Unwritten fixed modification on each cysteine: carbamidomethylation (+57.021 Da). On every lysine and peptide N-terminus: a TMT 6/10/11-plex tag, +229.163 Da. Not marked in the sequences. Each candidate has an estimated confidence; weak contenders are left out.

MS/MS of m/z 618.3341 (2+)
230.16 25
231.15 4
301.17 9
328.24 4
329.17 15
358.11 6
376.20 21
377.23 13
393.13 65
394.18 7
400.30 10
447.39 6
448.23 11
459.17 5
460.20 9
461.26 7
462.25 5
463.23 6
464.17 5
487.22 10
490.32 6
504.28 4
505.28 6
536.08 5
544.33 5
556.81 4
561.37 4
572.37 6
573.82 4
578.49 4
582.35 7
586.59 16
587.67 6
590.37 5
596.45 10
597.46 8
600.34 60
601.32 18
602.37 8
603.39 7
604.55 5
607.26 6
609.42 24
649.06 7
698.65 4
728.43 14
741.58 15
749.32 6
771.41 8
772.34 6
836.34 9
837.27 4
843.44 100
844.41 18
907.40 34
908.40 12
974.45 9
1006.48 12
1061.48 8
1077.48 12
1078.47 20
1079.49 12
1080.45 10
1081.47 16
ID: VASLQDMSR, confident
Molecular formula: C48[13C]4H91N14[15N]O17S
Theoretical neutral mass: 1234.6543 Da
Intensity explained: 58%
Backbone bonds with an ion: 8 of 8
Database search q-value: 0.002
Taxon: Mus musculus
Measured neutral mass: 1234.654 Da
Ions assigned: 393.13 y3, 749.32 y6, 836.34 y7, 907.40 y8, 329.17 b1, 400.30 b2, 487.22 b3, 600.34 b4, 728.43 b5, 843.44 b6, 974.45 b7, 1061.48 b8, 376.20 y3-NH3, 582.35 b4-H2O, 301.17 a1, 459.17 a3, 572.37 a4, 609.42 precursor-H2O^2, 394.18 y3 13C, 601.32 b4 13C, 837.27 y7 13C, 844.41 b6 13C, 908.40 y8 13C

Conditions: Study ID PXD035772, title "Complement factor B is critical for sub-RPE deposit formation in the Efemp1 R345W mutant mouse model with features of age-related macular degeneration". Derived from Mus musculus. Enzymatic digestion was performed using trypsin. Instrument: Orbitrap Fusion Lumos, CID. Low-resolution MS/MS; allow 0.5 m/z on fragment masses.